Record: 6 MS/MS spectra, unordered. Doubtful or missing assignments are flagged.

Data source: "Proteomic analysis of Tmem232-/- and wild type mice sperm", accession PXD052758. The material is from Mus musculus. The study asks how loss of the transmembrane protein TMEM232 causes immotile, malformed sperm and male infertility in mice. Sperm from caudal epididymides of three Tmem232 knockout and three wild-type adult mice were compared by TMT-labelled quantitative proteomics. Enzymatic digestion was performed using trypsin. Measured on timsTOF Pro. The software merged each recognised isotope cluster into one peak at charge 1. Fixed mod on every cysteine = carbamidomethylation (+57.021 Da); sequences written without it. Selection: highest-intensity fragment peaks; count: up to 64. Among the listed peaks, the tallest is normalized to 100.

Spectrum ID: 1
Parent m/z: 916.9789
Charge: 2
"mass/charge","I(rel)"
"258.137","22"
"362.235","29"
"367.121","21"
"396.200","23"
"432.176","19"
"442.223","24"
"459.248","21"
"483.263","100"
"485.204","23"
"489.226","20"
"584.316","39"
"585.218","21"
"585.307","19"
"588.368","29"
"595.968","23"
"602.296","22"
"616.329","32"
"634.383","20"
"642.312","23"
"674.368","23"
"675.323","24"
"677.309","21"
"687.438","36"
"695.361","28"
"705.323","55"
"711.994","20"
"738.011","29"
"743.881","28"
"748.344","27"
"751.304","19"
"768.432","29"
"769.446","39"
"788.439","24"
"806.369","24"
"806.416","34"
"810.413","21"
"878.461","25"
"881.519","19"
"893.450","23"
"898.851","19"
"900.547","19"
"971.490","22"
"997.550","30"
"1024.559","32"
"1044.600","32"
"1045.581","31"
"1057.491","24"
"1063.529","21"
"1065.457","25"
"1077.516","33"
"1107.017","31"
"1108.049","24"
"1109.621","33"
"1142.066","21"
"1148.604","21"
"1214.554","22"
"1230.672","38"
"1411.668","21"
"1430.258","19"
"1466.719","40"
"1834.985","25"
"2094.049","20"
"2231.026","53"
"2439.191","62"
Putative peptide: FQIGDYLDIAITPPNR
Confidence in the match: 0.80
Peak annotations:
483.263  y4
584.316  y5
768.432  y7
881.519  y8
1109.621  y10

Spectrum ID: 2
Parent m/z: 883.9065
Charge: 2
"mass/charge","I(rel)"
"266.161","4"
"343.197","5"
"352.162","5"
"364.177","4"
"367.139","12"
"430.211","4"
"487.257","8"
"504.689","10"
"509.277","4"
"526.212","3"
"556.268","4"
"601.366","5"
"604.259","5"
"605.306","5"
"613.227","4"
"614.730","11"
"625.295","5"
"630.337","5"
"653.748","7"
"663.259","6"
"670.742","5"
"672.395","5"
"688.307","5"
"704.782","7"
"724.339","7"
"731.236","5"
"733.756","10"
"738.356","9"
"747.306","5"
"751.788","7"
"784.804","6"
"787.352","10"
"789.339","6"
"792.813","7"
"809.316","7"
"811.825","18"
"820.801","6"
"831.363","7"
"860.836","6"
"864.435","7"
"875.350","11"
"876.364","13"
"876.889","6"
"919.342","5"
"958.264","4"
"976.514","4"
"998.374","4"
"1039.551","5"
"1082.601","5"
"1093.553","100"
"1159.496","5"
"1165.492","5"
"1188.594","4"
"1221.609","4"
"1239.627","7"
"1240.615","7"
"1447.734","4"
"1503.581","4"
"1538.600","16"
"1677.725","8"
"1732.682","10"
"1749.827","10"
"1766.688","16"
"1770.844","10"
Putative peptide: unassigned

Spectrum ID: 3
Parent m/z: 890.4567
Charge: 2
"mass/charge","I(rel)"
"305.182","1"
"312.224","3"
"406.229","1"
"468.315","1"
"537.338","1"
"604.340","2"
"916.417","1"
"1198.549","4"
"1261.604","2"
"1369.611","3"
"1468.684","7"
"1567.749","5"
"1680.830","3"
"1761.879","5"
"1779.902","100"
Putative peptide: unidentified

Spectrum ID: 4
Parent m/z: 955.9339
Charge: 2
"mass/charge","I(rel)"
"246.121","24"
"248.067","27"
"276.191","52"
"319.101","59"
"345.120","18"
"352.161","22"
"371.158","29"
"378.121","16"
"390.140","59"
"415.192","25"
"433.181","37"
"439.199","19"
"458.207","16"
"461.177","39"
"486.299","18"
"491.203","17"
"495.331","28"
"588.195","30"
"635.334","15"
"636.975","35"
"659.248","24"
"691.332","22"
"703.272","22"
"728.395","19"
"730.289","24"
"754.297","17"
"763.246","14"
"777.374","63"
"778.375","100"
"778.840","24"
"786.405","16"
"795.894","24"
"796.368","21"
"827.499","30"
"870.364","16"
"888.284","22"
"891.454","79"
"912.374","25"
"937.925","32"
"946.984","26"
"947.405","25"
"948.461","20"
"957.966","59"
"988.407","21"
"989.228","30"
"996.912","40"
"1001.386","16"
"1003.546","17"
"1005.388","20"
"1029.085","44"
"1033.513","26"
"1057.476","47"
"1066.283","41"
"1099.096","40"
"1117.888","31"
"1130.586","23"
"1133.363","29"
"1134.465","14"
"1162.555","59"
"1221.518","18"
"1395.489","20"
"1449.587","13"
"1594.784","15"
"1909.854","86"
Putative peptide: no peptide assigned

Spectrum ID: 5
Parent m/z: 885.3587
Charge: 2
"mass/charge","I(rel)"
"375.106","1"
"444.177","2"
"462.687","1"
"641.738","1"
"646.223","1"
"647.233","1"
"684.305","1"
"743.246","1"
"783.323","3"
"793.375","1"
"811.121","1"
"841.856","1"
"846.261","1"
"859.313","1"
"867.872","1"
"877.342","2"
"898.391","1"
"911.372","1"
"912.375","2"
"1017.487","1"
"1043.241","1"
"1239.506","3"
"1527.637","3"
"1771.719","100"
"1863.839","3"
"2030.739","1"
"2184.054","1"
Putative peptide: unknown

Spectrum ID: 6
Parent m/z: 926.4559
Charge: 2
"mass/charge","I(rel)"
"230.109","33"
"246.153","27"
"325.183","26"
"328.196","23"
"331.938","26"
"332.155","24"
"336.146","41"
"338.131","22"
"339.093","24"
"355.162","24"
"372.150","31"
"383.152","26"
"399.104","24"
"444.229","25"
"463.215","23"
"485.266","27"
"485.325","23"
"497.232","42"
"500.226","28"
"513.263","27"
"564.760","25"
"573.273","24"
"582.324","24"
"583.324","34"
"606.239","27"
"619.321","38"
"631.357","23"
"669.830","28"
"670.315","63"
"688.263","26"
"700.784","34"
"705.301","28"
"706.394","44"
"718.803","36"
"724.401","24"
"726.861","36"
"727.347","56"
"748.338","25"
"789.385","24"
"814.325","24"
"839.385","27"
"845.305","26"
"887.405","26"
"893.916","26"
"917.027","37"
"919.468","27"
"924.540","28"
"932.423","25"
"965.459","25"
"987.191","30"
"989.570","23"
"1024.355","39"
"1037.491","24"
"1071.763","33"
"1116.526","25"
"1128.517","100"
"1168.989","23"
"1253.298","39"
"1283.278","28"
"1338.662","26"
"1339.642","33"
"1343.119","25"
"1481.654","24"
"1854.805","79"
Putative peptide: unassigned